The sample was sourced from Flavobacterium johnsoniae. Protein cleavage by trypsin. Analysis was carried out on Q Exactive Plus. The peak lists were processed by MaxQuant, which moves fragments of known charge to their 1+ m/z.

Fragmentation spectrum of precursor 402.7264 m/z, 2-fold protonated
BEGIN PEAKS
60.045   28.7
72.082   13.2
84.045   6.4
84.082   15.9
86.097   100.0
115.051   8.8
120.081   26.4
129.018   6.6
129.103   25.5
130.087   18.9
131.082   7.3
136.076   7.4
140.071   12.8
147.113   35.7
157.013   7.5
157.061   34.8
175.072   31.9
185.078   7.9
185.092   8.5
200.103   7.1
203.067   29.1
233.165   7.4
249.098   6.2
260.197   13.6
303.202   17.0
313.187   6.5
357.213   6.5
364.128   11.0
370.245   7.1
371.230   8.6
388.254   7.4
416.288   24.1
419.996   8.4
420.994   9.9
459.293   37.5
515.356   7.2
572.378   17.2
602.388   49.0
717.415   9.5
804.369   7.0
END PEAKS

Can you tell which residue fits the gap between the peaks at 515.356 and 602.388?
A difference of 87.032 is observed; it matches serine (S), residue mass 87.032.

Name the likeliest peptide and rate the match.
SDSVLGVK - 0.99

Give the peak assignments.
60.045 a1; 72.082 immonium V; 84.082 immonium K-NH3; 86.097 immonium L/I; 129.103 y1-H2O; 130.087 y1-NH3; 147.113 y1; 175.072 a2; 203.067 b2; 303.202 y3; 357.213 int(SVLG); 416.288 y4; 515.356 y5; 602.388 y6; 717.415 y7